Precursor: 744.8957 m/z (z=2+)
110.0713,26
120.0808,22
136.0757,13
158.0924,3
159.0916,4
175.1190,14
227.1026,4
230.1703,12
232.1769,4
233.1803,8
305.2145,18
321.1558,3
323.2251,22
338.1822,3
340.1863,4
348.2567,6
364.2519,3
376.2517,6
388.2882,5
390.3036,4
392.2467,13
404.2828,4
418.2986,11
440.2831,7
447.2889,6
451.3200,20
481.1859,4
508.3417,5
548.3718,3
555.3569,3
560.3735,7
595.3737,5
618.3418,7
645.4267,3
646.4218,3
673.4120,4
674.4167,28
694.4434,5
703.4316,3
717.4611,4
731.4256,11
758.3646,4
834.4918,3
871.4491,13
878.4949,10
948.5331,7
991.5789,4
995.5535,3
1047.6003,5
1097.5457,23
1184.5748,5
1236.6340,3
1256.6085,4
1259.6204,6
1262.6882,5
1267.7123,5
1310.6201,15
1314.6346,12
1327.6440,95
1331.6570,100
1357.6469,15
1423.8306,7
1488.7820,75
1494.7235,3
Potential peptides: {"[TMTpro]-SPELFLC[Carbamidomethyl]YR": "99%"}
Elemental formula: C62[13C]7H106N14[15N]2O18S | Matched intensity: 32% | From protein: DENN domain containing 4C (Dennd4c, A0ABK0L1E9) | Residues: 83-91 | Neutral mass: 1487.777 Da
Marked peaks:
110.0713,26 = ?
120.0808,22 = imm. F
136.0757,13 = imm. Y
158.0924,3 = y1-NH3
159.0916,4 = ?
175.1190,14 = y1
227.1026,4 = ?
230.1703,12 = ?
232.1769,4 = ?
233.1803,8 = ?
305.2145,18 = whole tag
321.1558,3 = y2-NH3
323.2251,22 = ?
338.1822,3 = y2
340.1863,4 = ?
348.2567,6 = ?
364.2519,3 = a1
376.2517,6 = ?
388.2882,5 = ?
390.3036,4 = ?
392.2467,13 = b1
404.2828,4 = ?
418.2986,11 = ?
440.2831,7 = ?
447.2889,6 = ?
451.3200,20 = ?
481.1859,4 = y3-NH3
508.3417,5 = ?
548.3718,3 = ?
555.3569,3 = ?
560.3735,7 = ?
595.3737,5 = ?
618.3418,7 = b3
645.4267,3 = ?
646.4218,3 = ?
673.4120,4 = ?
674.4167,28 = ?
694.4434,5 = ?
703.4316,3 = a4
717.4611,4 = ?
731.4256,11 = b4
758.3646,4 = y5
834.4918,3 = ?
871.4491,13 = y6
878.4949,10 = b5
948.5331,7 = ?
991.5789,4 = b6
995.5535,3 = ?
1047.6003,5 = ?
1097.5457,23 = y8
1184.5748,5 = ?
1236.6340,3 = ?
1256.6085,4 = ?
1259.6204,6 = ?
1262.6882,5 = ?
1267.7123,5 = ?
1310.6201,15 = ?
1314.6346,12 = ?
1327.6440,95 = ?
1331.6570,100 = ?
1357.6469,15 = ?
1423.8306,7 = ?
1488.7820,75 = prec
1494.7235,3 = ?

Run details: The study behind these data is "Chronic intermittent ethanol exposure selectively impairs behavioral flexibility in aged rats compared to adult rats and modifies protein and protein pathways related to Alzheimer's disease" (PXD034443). Sample from Rattus norvegicus. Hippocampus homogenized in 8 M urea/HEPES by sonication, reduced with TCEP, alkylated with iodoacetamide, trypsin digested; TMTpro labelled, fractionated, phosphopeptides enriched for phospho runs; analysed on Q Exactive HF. Sample conditions: material: hippocampus; time: aged (70 weeks old at start); tmt mix: ethanol gavage and water gavage rats; fraction: 9. The peptides result from digestion with trypsin. The instrument used was Q Exactive HF.